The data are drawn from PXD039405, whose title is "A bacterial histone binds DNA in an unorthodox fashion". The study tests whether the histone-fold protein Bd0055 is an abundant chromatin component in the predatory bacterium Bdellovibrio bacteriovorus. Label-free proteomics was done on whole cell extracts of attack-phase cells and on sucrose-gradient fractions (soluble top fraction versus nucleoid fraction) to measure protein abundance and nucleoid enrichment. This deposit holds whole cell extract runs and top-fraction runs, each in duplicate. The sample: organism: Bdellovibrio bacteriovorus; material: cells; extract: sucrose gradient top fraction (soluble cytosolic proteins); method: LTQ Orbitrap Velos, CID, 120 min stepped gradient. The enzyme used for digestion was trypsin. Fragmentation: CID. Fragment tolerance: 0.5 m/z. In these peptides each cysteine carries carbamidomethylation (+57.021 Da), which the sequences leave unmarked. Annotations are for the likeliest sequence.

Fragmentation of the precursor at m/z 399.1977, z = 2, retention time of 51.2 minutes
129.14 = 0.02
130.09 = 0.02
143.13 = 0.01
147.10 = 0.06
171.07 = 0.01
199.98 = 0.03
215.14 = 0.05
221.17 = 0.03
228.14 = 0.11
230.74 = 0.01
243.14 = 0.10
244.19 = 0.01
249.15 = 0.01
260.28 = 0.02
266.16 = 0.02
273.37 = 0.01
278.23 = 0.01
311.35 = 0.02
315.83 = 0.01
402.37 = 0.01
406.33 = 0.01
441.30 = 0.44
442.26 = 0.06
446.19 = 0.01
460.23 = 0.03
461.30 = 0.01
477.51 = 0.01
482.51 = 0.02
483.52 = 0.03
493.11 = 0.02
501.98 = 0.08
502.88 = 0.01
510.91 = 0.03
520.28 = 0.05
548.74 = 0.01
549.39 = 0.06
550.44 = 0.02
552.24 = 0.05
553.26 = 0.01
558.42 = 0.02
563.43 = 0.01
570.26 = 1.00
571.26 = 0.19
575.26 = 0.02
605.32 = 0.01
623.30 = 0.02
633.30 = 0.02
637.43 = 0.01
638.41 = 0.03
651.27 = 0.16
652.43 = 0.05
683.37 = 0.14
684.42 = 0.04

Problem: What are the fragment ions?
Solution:
147.10,y(1)
441.30,y(3)
570.26,y(4)
683.37,y(5)
228.14,b(3)
520.28,b(5)
651.27,b(6)
130.09,y(1)-NH3
552.24,y(4)-H2O
623.30,a(6)
442.26,y(3) isotope
571.26,y(4) isotope
652.43,b(6) isotope
684.42,y(5) isotope

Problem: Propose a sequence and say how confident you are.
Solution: GGIEYMK [0.99]

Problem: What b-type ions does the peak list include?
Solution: b3, b5 and b6.

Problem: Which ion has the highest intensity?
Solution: The peak at m/z 570.26 is assigned to y(4), which represents the last 4 residues (EYMK), charge 1+.

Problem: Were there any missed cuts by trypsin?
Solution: Missed cleavages: none.